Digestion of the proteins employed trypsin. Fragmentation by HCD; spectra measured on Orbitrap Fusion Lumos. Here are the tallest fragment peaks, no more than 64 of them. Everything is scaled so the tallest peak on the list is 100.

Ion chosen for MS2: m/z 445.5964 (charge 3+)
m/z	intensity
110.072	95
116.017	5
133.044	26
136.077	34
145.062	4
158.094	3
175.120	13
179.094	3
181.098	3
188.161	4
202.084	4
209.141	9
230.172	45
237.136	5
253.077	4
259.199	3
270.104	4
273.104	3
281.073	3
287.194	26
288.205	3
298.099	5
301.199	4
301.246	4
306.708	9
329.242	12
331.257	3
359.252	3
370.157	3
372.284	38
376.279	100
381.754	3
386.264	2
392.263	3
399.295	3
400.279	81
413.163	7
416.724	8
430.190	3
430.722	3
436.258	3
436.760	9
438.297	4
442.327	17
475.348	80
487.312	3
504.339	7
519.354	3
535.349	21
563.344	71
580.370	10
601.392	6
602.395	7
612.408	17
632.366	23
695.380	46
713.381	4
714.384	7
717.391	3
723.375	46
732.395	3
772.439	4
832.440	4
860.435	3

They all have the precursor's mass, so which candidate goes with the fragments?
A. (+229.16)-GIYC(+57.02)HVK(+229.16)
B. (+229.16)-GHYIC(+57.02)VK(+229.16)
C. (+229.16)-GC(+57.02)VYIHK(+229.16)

Answer: A
The counts of b and y ions that match are 11 for A, 5 for B and 2 for C.

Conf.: 99%
Peak assignments: 376.279 [y1], 110.072 [Imm-H], 400.279 [b2], 475.348 [y2], 563.344 [b3], 695.380 [a4], 723.375 [b4], 230.172 [cleaved tag], 372.284 [a2], 136.077 [Imm-Y], 287.194 [b1], 133.044 [Imm-C(cam)], 535.349 [a3], 612.408 [y3], 209.141 [internal HV-CO], 306.708 [y3++], 237.136 [internal HV], 298.099 [internal C(+57.02)H], 772.439 [y4], 270.104 [internal C(+57.02)H-CO], 832.440 [a5], 259.199 [a1], 359.252 [y1-NH3], 860.435 [b5], 430.722 [b5++]